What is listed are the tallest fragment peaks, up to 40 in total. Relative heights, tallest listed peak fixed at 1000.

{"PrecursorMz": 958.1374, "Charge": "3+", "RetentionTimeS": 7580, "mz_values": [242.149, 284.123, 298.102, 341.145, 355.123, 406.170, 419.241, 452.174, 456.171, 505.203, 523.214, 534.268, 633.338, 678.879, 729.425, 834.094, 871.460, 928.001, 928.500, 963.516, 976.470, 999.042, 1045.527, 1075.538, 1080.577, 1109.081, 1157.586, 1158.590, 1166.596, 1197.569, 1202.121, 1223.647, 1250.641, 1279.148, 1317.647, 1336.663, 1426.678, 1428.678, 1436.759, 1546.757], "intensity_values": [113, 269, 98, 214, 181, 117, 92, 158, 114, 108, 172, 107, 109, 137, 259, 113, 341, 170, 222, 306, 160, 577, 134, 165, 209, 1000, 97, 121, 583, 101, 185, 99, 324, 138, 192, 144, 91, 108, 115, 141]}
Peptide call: EAN[+0.9840]GPADGYAAIAQADRLTQEPESIRK (prob. 0.98)
Matched intensity: 72%
Backbone bonds with an ion: 13 of 26
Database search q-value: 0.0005
Residues the ladder does not order: E1-A2, A13-D16, R17-E21, P22-K27
Fragment annotation: y20++ 1109.081, y21++ 1166.596, y18++ 999.042, y15++ 871.460, y23++ 1250.641, y17++ 963.516, PAD internal 284.123, y6 729.425, y16++ 13C 928.500, AN[+0.9840]GP internal 341.145, y19++ 1080.577, y22++ 1202.121, b4-H2O 355.123, b6-H2O 523.214, y16++ 928.001, b5-H2O 452.174, y25++ 1336.663, y24++ 1279.148, y11++ 678.879, b3-H2O 298.102, y21-H2O++ 1157.586

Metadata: Organisms in this study: Macaca mulatta and Rattus norvegicus. Sample details: material: dorsolateral prefrontal cortex; time: 25.3 years of age; age group: aged; extract: heat-stable fraction, total lysate (unenriched). Cleavage enzyme: trypsin. The peptides were measured on Q Exactive.